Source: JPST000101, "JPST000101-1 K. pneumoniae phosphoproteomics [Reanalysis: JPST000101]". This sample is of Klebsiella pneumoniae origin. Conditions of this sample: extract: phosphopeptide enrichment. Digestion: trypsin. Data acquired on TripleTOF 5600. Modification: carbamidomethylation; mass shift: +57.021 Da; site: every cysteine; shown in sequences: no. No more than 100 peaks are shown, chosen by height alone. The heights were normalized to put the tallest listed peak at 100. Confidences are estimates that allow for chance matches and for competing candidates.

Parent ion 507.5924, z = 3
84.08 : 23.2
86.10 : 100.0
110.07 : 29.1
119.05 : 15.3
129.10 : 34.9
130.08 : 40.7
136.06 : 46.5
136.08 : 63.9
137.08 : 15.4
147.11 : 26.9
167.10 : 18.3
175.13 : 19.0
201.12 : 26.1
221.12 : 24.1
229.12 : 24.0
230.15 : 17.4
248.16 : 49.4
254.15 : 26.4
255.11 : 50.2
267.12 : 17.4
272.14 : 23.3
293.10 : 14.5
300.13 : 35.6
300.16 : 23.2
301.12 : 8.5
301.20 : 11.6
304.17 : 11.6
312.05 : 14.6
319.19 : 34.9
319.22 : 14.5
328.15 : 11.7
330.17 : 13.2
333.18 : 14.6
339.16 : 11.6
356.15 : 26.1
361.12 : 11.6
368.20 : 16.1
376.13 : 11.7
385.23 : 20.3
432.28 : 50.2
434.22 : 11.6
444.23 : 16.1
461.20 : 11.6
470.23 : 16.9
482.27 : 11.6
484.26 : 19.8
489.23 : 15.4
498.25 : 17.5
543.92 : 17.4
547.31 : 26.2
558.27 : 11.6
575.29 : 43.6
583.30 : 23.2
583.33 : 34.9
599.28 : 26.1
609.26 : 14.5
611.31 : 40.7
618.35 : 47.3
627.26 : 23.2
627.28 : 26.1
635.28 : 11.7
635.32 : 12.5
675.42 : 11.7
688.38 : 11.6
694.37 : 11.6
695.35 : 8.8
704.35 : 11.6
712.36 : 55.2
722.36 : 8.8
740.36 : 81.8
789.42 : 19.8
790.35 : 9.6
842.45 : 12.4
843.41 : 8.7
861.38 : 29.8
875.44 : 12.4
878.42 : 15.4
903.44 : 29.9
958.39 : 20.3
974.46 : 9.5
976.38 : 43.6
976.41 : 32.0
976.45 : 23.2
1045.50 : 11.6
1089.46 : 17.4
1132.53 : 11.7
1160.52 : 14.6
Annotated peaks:
147.11  y1 +K
248.16  y2 +T
319.19  y3 +A
432.28  y4 +I
547.31  y5 +D
618.35  y6 +A
704.35  y12++
229.12  b2 +ID
482.27  b4 +RP
611.31  b5 +E
740.36  b6 +E
903.44  b7 +Y
974.46  b8 +A
129.10  y1-H2O
230.15  y2-H2O
695.35  y12-H2O++
368.20  b3-NH3
722.36  b6-H2O
201.12  a2
712.36  a6
84.08  K-NH3 immonium
86.10  L/I immonium
136.08  Y immonium
137.08  Y immonium M+1
Likeliest peptide: IDRPEEYADIATK [99%]
Monoisotopic mass: 1519.7518 Da
Share of listed intensity explained: 40%
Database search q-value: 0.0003
Organism: Klebsiella pneumoniae